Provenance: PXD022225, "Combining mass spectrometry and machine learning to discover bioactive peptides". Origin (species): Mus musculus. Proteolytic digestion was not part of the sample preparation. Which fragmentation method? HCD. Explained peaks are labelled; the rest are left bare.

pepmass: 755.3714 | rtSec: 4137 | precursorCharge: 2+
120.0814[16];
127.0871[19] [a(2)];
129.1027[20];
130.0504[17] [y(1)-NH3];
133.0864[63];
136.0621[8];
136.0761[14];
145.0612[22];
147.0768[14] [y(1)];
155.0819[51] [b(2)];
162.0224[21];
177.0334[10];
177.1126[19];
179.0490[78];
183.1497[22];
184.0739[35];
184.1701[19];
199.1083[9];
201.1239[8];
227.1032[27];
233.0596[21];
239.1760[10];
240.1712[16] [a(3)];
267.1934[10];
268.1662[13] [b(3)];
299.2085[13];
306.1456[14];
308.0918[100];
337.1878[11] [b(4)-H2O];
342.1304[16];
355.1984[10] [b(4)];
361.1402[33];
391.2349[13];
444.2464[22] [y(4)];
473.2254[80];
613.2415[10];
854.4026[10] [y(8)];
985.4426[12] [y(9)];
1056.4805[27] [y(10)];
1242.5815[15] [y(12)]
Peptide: GPISVAMDASHPSLQ
Conf.: firm
Chemical formula: C64H104N18O22S | Calculated monoisotopic mass: 1508.7293 Da | Explained intensity: 25% | Bonds covered: 8 of 14 | Species: Mus musculus | Observed mass: 1508.728 Da